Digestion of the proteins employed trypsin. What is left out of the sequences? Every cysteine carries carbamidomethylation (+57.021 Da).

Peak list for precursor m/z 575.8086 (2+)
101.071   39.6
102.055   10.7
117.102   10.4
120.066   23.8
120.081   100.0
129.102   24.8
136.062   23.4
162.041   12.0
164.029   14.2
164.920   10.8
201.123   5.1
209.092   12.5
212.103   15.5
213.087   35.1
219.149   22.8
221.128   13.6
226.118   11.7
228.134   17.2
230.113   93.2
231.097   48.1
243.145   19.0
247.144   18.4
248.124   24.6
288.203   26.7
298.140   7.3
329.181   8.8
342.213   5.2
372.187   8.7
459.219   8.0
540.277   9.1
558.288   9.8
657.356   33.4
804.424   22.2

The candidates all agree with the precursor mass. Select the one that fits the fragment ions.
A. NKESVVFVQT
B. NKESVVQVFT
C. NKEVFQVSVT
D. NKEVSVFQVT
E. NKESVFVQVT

It's A: NKESVVFVQT.

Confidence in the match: 0.99
Peak identities: {"imm. Q": 101.071, "y1-18": 102.055, "y1": 120.066, "imm. F": 120.081, "VF-28 internal": 219.149, "b2-17": 226.118, "VQ internal": 228.134, "y2-18": 230.113, "y2-17": 231.097, "b2": 243.145, "VF internal": 247.144, "y2": 248.124, "b6^2+": 329.181, "b3": 372.187, "b4": 459.219, "b5-18": 540.277, "b5": 558.288, "b6": 657.356, "b7": 804.424}